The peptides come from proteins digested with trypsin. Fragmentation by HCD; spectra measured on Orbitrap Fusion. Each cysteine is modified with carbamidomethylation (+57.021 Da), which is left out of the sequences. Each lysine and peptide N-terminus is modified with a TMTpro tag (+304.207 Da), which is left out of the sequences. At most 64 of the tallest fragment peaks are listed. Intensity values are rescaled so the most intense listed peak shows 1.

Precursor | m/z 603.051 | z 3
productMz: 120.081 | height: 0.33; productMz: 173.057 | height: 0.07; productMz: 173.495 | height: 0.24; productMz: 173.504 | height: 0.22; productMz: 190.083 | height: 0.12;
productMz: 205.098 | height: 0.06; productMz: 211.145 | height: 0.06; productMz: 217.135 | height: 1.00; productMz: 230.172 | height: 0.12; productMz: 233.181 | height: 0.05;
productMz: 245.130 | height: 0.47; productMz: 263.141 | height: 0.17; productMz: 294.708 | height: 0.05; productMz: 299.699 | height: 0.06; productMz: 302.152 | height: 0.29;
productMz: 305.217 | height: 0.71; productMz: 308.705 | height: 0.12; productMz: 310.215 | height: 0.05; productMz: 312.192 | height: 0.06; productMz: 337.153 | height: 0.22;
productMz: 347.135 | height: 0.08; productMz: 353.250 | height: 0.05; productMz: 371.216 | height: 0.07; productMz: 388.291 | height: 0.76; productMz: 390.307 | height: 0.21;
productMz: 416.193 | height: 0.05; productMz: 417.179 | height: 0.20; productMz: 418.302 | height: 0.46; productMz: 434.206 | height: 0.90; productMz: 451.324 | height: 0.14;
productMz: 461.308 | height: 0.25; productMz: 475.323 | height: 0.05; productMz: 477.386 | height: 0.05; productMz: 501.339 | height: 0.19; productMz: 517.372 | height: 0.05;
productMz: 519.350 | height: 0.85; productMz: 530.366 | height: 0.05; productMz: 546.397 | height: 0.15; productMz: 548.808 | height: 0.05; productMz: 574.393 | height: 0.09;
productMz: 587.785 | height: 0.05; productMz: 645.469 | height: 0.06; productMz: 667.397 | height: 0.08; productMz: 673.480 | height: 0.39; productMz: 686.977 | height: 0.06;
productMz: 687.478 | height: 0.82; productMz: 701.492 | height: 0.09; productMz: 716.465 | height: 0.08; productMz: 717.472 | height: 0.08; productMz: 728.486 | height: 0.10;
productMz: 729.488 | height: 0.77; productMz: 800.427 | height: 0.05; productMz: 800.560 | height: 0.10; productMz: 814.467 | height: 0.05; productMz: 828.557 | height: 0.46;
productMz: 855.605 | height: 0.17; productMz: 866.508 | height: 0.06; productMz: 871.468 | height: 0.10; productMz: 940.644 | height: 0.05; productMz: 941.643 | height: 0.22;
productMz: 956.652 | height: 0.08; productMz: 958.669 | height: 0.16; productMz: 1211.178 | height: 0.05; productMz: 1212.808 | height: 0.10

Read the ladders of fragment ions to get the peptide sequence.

A neutral mass of 1806.131 Da follows from the precursor at m/z 603.051 with charge 3+.

Stepping through the y ions from the C-terminus, beginning from water plus a proton (19.018):
y2 190.083: +171.065 = possibly G + N
y3 337.153: +147.070 = F
y4 434.206: +97.053 = P
y5 866.508: +432.302 = K(+304.21)
MH+ - last y ion: 940.63 = a gap that this step does not resolve

Reading from the N-terminal end, the b series starts at a proton (1.007):
b1 418.302: +417.295 = L/I with the terminal +304.21
b2 519.350: +101.048 = T
b4 729.488: +210.138 = possibly L/I + P
b5 828.557: +99.069 = V
b6 941.643: +113.086 = L/I

That gives LT[gap 210.138]VLKPF[gap 171.065]; these steps do not settle the rest. Leu and Ile weigh the same, so both are written L.

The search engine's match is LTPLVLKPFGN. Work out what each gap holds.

210.138 Da is PL, whose residues add up to 210.137.
171.065 Da is GN, whose residues add up to 171.064.
Total: 1806.126 Da calculated, 1806.131 Da from the precursor.

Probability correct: 99%
Peak labels: {"Imm-F": 120.08, "y2-NH3": 173.06, "y2": 190.08, "int(FG)": 205.10, "int(PL)": 211.15, "int(PF-CO)": 217.14, "int(PF)": 245.13, "int(PFG)": 302.15, "tag ion": 305.22, "int(PLV)": 310.22, "int(TPL)": 312.19, "y3": 337.15, "a1": 390.31, "y4-H2O": 416.19, "y4-NH3": 417.18, "b1": 418.30, "y4": 434.21, "b2-H2O": 501.34, "b2": 519.35, "int(KP)": 530.37, "int(LK)": 546.40, "int(VLK)": 645.47, "b7 2+": 687.48, "a4": 701.49, "b4": 729.49, "a5": 800.56, "b5": 828.56, "int(PLVLK)": 855.61, "y5": 866.51, "b6": 941.64}